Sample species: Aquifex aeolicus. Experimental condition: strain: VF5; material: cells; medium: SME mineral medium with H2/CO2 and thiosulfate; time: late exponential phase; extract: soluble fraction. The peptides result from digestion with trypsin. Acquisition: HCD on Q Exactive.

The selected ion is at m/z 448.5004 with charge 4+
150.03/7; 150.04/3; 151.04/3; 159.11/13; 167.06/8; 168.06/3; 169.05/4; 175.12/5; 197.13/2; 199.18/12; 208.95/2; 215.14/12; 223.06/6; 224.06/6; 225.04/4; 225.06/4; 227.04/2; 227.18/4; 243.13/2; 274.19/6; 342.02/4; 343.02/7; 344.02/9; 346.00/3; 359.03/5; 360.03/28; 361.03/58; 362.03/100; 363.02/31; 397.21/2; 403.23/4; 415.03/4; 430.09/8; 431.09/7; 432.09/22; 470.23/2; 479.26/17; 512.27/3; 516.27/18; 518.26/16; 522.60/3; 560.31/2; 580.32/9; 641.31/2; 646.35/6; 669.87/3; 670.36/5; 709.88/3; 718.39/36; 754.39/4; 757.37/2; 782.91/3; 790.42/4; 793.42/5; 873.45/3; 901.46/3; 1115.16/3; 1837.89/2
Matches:
1. LLEPFRELFKDEVR [0.99]
Modifications: none | Elemental formula: C83H131N21O23 | Calculated mass: 1789.9727 Da | Share of listed intensity explained: 23% | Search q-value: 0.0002 | Species: Aquifex aeolicus
Fragment ions: y1 (175.12) | a2 (199.18) | b2 (227.18) | y2 (274.19) | y6++ (397.21) | y3 (403.23) | y11+++ (479.26) | y4 (518.26) | y5 (646.35) | y10++ (669.87) | y11-NH3++ (709.88) | y11++ (718.39) | y12++ (782.91) | internal-PFRELF (790.42) | y6 (793.42)